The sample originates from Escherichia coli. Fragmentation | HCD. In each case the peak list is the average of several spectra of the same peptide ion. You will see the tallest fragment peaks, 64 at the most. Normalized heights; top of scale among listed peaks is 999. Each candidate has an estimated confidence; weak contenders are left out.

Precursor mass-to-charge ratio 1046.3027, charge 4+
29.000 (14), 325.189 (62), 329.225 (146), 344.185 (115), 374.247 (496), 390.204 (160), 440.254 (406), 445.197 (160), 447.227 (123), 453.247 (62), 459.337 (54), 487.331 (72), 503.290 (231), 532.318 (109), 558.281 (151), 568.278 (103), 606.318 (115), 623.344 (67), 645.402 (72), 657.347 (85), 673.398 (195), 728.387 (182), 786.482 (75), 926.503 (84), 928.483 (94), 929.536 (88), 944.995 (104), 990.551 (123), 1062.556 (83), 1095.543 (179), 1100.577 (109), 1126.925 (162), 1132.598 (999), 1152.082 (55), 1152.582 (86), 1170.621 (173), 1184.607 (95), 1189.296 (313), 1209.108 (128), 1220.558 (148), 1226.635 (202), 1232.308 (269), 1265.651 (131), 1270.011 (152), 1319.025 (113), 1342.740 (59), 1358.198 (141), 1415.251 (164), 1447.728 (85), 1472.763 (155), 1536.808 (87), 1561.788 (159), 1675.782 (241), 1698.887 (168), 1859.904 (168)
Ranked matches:
1. ILFLEGLPN[Deamidated]LQDLGKLNIGEDVEEMLRSDLALELDGAK 55%
2. ILFLEGLPNLQDLGKLN[Deamidated]IGEDVEEMLRSDLALELDGAK 30%
From protein: Bacterioferritin (bfr, P0ABD3); Residues: 62-99
Peaks accounted for, taking the likeliest candidate: 374.247 [b3+]; 503.290 [y5+]; 673.398 [b6+]; 728.387 [y7-NH3+]; 1095.543 [y20++]; 1170.621 [y32+++]; 1698.887 [y31++]; 390.204 [y4+]; 1358.198 [y25++]; 1265.651 [y23++]; 1209.108 [y22++]; 447.227 [internal FLEG]; 1100.577 [y30+++]; 944.995 [y17++]; 929.536 [y9+]; 1152.582 [y21++ isotope]; 786.482 [b7+]; 487.331 [b4+]; 645.402 [a6+]; 1152.082 [y21++]; 459.337 [a4+]